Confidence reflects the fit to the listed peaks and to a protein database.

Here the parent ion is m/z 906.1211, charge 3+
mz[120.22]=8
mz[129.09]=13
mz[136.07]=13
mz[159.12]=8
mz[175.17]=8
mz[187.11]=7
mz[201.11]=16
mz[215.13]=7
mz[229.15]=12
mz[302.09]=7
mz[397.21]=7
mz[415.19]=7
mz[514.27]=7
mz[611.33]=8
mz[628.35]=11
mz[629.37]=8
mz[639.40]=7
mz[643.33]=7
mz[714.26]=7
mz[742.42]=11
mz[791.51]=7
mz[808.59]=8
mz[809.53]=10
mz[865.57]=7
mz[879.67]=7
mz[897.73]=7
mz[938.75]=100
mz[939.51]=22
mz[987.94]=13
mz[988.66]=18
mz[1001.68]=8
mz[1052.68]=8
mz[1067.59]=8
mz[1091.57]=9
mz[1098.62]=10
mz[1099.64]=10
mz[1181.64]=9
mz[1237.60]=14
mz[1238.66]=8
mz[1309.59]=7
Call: EVVDEGLVPGDGLGAAGLDSSFYAHLK
Conf.: strong
Bonds covered: 7 of 26
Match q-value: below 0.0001
Measured neutral mass: 2715.341 Da
Fragment matches: {"immonium F": 120.22, "y1-H2O": 129.09, "immonium Y": 136.07, "a2": 201.11, "b2": 229.15, "y3": 397.21, "a4": 415.19, "b6-H2O": 611.33, "b7": 742.42, "y7": 865.57, "y19++": 938.75, "y20++": 987.94, "y9": 1067.59, "y11": 1237.60, "y11 isotope": 1238.66}

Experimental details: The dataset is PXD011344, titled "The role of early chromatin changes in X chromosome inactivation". The sample analysed here came from Mus musculus. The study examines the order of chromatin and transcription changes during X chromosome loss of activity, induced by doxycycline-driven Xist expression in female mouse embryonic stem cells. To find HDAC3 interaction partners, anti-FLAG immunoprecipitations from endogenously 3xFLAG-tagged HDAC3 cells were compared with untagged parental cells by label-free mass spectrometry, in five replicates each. Recorded for this sample: strain: TX1072 female embryonic stem cell line or derived clone; material: embryonic stem cell nuclear extract; extract: anti-FLAG immunoprecipitation, on-bead digest. The proteins were cleaved with trypsin. Peptides were fragmented with HCD and the spectra were recorded on Orbitrap Fusion. Fragment masses are of low resolution, good to about 0.5 m/z.